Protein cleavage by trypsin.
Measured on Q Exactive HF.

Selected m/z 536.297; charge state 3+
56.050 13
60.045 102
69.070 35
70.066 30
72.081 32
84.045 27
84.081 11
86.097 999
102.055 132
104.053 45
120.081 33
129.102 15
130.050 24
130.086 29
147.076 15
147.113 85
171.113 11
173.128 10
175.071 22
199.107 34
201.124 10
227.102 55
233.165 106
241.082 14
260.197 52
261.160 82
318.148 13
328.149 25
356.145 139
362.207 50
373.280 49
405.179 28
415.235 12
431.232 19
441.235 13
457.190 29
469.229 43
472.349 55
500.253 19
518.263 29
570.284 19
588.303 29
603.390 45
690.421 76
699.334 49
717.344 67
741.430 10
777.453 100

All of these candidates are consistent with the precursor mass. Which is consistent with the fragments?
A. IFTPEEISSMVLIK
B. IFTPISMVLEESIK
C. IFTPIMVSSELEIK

A.

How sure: 99%
Labelled peaks: 60.05 immonium S, 70.07 immonium P, 72.08 immonium V, 84.05 immonium E-H2O, 84.08 immonium K-NH3, 86.10 immonium L/I, 102.06 immonium E, 104.05 immonium M, 120.08 immonium F, 129.10 y1-H2O, 130.09 y1-NH3, 147.08 internal-SS-CO, 147.11 y1, 171.11 internal-TP-CO, 173.13 internal-IS-CO, 175.07 internal-SS, 199.11 internal-TP, 201.12 internal-IS, 227.10 internal-PE, 233.17 a2, 260.20 y2, 261.16 b2, 318.15 internal-SMV, 328.15 internal-TPE, 356.15 internal-PEE, 362.21 b3, 373.28 y3, 405.18 internal-SSMV, 431.23 internal-SMVL, 457.19 internal-TPEE, 469.23 internal-PEEI, 472.35 y4, 588.30 b5, 603.39 y5, 690.42 y6, 699.33 b6-H2O, 717.34 b6, 777.45 y7